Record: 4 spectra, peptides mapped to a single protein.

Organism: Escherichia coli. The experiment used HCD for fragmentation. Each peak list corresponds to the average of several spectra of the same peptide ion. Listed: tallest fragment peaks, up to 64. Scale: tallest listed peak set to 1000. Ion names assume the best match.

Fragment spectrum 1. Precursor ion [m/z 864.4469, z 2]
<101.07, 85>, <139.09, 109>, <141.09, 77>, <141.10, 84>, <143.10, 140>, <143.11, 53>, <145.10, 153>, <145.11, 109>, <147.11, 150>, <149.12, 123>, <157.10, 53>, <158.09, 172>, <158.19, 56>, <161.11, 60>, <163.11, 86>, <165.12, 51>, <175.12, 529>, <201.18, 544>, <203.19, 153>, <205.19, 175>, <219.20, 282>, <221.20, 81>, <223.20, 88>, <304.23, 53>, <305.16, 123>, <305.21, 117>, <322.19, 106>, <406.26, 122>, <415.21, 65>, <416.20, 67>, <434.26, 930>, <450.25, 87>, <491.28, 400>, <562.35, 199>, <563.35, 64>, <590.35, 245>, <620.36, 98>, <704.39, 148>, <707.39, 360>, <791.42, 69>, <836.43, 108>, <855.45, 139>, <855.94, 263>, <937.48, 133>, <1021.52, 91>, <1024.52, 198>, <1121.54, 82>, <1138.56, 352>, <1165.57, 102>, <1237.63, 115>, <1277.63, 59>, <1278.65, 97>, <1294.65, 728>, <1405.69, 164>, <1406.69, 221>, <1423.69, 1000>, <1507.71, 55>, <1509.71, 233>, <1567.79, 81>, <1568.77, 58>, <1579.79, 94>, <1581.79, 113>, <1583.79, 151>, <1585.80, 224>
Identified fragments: b1+ at 434.26; y12+ at 1294.65; y1+ at 175.12; b2+ at 491.28; y6+ at 707.39; y10+ at 1138.56; precursor-NH3++ at 855.94; b3+ at 590.35; a3+ at 562.35; y9+ at 1024.52; y1-NH3+ at 158.09; b4+ at 704.39; precursor-H2O++ at 855.45; y8+ at 937.48; y2-NH3+ at 305.16; a1+ at 406.26; intact tag at 305.21; y11+ at 1237.63; y7+ at 836.43; y2+ at 322.19; b9+ at 1165.57; y5+ at 620.36; b10+ at 1278.65; b7+ at 1021.52; y3+ at 450.25; imm. Q at 101.07; y10-NH3+ at 1121.54; b5+ at 791.42; a3+ M+1 at 563.35; y12-NH3+ at 1277.63; GV internal at 157.10
Leading candidate: (itraq8)-EGVNSTESGLQFR [99%]

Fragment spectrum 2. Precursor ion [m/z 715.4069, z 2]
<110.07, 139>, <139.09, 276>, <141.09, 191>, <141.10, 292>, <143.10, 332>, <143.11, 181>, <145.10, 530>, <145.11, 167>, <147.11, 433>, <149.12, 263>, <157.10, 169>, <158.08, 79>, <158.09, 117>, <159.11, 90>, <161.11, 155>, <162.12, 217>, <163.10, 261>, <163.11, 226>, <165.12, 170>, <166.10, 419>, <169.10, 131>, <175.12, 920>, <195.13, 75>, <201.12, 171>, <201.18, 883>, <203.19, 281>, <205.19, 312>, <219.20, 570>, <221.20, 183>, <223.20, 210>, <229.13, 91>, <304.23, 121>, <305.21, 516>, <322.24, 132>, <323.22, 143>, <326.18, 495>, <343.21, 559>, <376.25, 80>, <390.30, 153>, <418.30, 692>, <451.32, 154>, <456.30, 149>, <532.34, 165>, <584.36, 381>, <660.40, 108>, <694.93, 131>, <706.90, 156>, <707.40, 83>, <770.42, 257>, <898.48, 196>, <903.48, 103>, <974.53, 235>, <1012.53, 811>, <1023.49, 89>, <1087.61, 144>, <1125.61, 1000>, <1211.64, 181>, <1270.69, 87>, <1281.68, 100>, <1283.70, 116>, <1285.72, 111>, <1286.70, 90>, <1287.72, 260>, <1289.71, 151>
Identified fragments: y1+ at 175.12; y10+ at 1012.53; b1+ at 418.30; y3+ at 343.21; intact tag at 305.21; y3-NH3+ at 326.18; y6+ at 584.36; y8+ at 770.42; b7+ at 974.53; y9+ at 898.48; b2+ at 532.34; precursor-NH3++ at 706.90; a1+ at 390.30; y4+ at 456.30; b8+ at 1087.61; y1-NH3+ at 158.09; b3+ at 660.40; b6+ at 903.48; y2-NH3+ at 229.13; precursor-NH3++ M+1 at 707.40
Leading candidate: (itraq8)-INQGEGAIPAR [99%]

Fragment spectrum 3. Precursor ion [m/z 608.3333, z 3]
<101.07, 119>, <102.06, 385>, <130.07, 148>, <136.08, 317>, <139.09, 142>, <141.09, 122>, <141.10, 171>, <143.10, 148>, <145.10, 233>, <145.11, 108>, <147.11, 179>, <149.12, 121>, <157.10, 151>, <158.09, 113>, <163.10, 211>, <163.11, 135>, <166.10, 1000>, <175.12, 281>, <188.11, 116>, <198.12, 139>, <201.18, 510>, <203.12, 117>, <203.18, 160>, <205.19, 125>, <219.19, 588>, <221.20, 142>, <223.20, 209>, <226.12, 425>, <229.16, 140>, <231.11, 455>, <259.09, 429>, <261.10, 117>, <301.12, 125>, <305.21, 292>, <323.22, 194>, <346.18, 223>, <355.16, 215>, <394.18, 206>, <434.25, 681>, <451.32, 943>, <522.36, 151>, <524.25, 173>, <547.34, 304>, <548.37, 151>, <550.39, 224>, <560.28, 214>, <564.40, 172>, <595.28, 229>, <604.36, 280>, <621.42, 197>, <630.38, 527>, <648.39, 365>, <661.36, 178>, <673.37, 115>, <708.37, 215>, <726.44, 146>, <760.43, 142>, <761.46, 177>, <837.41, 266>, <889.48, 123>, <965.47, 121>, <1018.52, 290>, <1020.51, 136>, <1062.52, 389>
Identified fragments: b1+ at 434.25; b3-H2O+ at 630.38; y9+ at 1062.52; imm. E at 102.06; b3+ at 648.39; imm. Y at 136.08; b2+ at 547.34; intact tag at 305.21; y1+ at 175.12; y7+ at 837.41; y5+ at 595.28; PQE internal at 355.16; y6+ at 708.37; b4+ at 761.46; y4+ at 524.25; y8+ at 965.47; imm. Q at 101.07; y1-NH3+ at 158.09
Leading candidate: (itraq8)-ELTIPQELAYGER [99%]

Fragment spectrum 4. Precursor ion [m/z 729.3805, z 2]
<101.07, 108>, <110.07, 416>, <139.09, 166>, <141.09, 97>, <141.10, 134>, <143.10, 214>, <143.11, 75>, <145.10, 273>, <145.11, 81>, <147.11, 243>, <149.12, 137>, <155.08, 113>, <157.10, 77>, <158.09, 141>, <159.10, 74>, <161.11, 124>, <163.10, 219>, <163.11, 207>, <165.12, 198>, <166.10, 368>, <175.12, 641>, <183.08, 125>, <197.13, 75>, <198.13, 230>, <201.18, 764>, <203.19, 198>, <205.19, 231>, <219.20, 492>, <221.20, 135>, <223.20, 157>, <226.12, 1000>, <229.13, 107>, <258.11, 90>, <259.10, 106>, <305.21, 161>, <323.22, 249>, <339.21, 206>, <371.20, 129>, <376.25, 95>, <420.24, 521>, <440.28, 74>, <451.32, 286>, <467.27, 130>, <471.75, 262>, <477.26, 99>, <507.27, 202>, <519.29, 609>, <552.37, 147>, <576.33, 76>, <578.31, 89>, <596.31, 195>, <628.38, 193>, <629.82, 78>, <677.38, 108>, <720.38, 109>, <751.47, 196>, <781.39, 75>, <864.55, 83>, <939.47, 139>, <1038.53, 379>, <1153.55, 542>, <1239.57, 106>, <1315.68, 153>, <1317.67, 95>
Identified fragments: y1+ at 175.12; y5+ at 519.29; b1+ at 420.24; y10+ at 1038.53; intact tag at 305.21; y1-NH3+ at 158.09; b6+ at 939.47; precursor-H2O++ at 720.38; b4+ at 677.38; y2-NH3+ at 229.13; b2+ at 477.26; b3+ at 578.31; y7+ at 781.39
Leading candidate: (itraq8)-DGTVFDSSVAR [99%]

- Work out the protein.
  FKBP-type 22 kDa peptidyl-prolyl cis-trans isomerase (fklB, P0A9L3).

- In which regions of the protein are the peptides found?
  EGVNSTESGLQFR (95-107), INQGEGAIPAR (109-119), DGTVFDSSVAR (133-143), ELTIPQELAYGER (172-184).

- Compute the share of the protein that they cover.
  48 of 206 residues (23%).